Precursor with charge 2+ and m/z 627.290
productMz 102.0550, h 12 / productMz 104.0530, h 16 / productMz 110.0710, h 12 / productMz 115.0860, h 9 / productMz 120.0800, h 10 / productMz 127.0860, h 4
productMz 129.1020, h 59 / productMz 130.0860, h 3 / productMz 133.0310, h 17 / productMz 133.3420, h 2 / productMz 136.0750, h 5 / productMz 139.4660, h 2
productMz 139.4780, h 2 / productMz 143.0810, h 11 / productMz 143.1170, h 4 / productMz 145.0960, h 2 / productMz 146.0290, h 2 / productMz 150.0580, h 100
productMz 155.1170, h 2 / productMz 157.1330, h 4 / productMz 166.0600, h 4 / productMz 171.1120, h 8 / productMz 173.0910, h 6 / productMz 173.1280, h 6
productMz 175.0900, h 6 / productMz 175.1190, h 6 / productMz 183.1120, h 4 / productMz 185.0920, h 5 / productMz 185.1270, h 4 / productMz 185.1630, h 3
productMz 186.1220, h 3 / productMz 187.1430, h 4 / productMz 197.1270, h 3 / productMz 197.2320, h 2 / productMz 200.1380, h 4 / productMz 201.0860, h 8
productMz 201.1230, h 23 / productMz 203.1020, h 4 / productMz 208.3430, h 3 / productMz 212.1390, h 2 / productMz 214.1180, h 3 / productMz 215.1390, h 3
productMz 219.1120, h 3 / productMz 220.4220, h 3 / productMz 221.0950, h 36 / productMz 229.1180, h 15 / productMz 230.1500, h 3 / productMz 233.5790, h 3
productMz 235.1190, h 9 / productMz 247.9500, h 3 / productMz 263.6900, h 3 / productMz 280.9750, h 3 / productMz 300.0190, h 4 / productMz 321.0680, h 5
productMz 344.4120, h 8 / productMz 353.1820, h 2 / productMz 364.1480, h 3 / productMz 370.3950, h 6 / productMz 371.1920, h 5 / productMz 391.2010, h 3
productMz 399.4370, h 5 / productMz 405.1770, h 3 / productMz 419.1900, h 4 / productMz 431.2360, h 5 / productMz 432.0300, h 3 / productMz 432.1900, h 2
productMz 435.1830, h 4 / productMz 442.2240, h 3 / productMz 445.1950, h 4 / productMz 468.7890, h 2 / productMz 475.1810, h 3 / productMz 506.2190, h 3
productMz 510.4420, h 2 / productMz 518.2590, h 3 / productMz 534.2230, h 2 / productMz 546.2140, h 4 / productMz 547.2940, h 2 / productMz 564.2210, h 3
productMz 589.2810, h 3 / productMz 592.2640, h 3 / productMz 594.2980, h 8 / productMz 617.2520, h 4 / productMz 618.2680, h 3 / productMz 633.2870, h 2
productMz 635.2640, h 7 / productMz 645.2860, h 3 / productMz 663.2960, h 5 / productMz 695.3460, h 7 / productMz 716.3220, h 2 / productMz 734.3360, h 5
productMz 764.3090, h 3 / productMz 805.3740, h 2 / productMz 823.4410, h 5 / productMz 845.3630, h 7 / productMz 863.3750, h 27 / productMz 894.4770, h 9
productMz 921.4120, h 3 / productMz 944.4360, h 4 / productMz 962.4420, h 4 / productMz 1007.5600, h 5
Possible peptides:
  VETDFAAEVAAM (very strong, 99%)
PTMs: none | Share of listed intensity explained: 43% | Protein: Elongation factor Ts (tsf, P0A6P3) | Position in protein: 268-279 | Neutral mass: 1252.565 Da | Peptide ends: one end was not made by the enzyme
Annotation:
102.0550	immonium E
104.0530	immonium M
120.0800	immonium F
150.0580	y1
201.1230	a2
221.0950	y2
229.1180	b2
364.1480	TDF internal
371.1920	AAEV internal
391.2010	y4
405.1770	DFAA internal
419.1900	FAAE internal
445.1950	b4
592.2640	b5
645.2860	b6-H2O
663.2960	b6
716.3220	b7-H2O
734.3360	b7
845.3630	b8-H2O
863.3750	b8
944.4360	b9-H2O
962.4420	b9

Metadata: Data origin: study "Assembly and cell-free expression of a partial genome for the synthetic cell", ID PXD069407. Sample conditions: material: cell-free expression reaction (PURE system); time: 16 h at 37 °C; extract: tryptic digest. Protease used: trypsin. Analysis was carried out on Q Exactive.